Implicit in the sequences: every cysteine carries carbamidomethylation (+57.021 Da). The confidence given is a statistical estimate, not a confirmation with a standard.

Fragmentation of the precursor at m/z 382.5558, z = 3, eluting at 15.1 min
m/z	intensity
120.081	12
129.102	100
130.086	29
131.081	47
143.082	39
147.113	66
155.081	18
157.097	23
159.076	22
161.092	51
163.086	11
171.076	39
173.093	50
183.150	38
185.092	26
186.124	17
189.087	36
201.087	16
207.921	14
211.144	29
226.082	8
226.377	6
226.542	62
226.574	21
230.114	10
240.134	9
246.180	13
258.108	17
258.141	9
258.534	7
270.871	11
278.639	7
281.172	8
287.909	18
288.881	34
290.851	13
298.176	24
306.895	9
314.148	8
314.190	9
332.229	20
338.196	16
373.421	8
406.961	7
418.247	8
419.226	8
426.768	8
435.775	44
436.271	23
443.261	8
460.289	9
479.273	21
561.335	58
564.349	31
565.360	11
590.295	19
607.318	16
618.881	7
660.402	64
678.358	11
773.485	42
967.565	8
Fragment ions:
y1	147.113
y3	332.229
y4	460.289
y5	561.335
y5²⁺	281.172
y6	660.402
y7	773.485
y8²⁺	435.775
y8³⁺	290.851
b2	189.087
y1-H2O	129.102
y1-NH3	130.086
y4-NH3	443.261
y8-H2O²⁺	426.768
b2-H2O	171.076
b3-H2O	258.108
a2	161.092
internal SPL	298.176
Peptide: STSPLVTQGKK
Probability: 0.99
Modifications: none; Precursor mass error: +0.3 ppm; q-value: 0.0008; Precursor neutral mass: 1144.646 Da; Order taken from the database: S1-T2, G9-K10

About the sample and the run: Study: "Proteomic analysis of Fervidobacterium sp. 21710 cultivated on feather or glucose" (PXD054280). The sample: organism: Fervidobacterium sp; strain: DSM 21710; genome: CP126500. Digested with trypsin. Source instrument: Orbitrap Exploris 480.